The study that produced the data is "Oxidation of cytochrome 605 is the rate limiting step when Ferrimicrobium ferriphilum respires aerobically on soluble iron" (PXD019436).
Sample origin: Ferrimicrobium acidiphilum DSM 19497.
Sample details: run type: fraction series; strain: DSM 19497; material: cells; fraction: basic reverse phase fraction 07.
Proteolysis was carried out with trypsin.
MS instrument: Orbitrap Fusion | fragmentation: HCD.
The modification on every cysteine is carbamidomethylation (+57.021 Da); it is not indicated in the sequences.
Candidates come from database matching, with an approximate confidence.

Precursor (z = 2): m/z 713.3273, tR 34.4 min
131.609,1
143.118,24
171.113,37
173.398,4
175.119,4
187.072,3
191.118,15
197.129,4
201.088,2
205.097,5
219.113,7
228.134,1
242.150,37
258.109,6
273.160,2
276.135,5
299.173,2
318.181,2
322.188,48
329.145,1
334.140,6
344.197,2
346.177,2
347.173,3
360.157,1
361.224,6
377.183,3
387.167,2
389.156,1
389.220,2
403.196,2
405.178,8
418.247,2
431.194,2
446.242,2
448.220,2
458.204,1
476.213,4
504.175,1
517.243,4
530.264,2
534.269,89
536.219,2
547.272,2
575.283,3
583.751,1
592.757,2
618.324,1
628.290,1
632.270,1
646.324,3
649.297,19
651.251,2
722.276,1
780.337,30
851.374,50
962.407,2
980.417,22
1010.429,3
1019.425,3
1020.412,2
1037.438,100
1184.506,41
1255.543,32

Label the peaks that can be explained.
175.12,y1 +R
322.19,y2 +F
534.27,y4 +PD
649.30,y5 +D
780.34,y6 +M
851.37,y7 +A
980.42,y8 +E
1037.44,y9 +G
1184.51,y10 +F
592.76,y10^2
1255.54,y11 +A
171.11,b2 +AV
242.15,b3 +A
389.22,b4 +F
446.24,b5 +G
575.28,b6 +E
646.32,b7 +A
517.24,y4-17
632.27,y5-17
962.41,y8-18
1019.43,y9-18
1020.41,y9-17
583.75,y10-18^2
143.12,a2
361.22,a4
418.25,a5
618.32,a7
187.07,int(GE)
191.12,int(AF-28)
201.09,int(EA)
205.10,int(FG)
219.11,int(AF)
258.11,int(GEA)
276.14,int(AFG)
318.18,int(VAF)
334.14,int(FGE)
360.16,int(PDF)
405.18,int(AFGE)

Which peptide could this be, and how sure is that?
AVAFGEAMDPDFR [very strong, 99%]

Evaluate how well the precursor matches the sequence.
The m/z should be 713.3270 in theory, so the error is +0.4 ppm.

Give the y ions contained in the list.
y1, y2, y4, y5, y6, y7, y8, y9, y10 and y11.